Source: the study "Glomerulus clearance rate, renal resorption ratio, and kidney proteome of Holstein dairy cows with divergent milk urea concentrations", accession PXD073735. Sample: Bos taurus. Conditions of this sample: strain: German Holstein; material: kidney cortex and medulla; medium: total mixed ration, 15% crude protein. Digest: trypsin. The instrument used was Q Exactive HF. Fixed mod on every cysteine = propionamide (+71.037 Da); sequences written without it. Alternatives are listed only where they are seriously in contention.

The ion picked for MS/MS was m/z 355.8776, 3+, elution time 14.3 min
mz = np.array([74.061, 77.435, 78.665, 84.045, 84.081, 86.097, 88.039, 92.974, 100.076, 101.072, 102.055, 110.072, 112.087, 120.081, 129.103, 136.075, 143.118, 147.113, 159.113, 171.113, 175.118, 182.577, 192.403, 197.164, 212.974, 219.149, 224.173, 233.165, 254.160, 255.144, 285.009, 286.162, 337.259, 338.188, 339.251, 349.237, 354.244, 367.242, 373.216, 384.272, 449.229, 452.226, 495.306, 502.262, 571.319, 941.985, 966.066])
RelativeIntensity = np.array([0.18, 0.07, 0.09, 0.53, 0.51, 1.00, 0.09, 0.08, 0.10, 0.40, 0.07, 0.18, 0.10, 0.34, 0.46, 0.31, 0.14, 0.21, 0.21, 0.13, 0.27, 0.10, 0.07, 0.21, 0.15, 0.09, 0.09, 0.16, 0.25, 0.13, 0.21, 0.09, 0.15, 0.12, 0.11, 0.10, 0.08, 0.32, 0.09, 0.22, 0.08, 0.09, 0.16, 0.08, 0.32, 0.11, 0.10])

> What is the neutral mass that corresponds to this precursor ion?
That works out to 1064.611 Da: (m/z − 1.00728) × 3.

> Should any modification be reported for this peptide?
No, there is none to report.

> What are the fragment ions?
175.118 y1 +R, 373.216 y3 +TP, 571.319 y5 +PT, 286.162 y5++, 254.160 b2 +RP, 367.242 b3 +L, 495.306 b4 +Q, 255.144 y2-NH3, 349.237 b3-H2O, 339.251 a3, 74.061 immonium T, 84.045 immonium Q-NH3, 86.097 immonium L/I, 101.072 immonium Q, 112.087 immonium R-NH3

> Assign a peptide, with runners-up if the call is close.
RPLQPTTPR
Match probability: 95%

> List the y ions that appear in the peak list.
y1, y3 and y5.

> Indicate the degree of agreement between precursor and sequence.
The calculated m/z is 355.8770, so the error is +1.8 ppm.